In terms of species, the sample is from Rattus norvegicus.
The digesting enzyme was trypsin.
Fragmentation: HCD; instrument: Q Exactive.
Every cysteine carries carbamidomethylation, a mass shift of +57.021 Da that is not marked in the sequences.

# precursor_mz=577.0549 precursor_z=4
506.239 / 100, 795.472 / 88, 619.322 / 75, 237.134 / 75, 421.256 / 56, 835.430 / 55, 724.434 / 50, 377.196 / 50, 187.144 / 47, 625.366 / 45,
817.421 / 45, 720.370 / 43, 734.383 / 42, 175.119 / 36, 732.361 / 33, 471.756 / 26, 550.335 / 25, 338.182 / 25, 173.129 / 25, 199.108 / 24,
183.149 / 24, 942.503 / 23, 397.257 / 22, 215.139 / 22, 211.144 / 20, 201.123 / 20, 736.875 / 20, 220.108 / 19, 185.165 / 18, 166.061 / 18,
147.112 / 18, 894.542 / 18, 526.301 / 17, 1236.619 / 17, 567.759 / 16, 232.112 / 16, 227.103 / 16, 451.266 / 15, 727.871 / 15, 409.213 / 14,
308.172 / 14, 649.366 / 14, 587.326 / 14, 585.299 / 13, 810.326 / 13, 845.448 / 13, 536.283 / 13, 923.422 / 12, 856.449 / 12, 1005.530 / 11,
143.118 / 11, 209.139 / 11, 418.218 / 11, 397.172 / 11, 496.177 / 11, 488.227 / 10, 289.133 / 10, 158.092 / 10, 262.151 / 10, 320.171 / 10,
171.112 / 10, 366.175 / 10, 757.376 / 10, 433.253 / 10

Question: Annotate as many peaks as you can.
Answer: 175.119 -> y1 +R, 377.196 -> y3 +AM, 506.239 -> y4 +E, 619.322 -> y5 +L, 720.370 -> y6 +T, 237.134 -> b2 +VH, 338.182 -> b3 +T, 451.266 -> b4 +I, 550.335 -> b5 +V, 736.875 -> b13++, 158.092 -> y1-NH3, 289.133 -> y2-NH3, 488.227 -> y4-H2O, 320.171 -> b3-H2O, 433.253 -> b4-H2O, 727.871 -> b13-H2O++, 835.430 -> b15-NH3++, 209.139 -> a2, 496.177 -> HNED internal

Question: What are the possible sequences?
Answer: VHTIVISVQHNEDITLEAMR (99%)
Probable co-eluting peptide: HGLLPSETVAVVEHIK [z=3] - 147.112 -> y1, 308.172 -> b3, 397.257 -> y3, 421.256 -> b4, 526.301 -> y4, 625.366 -> y5, 724.434 -> y6, 734.383 -> b7, 795.472 -> y7, 894.542 -> y8, 1005.530 -> b10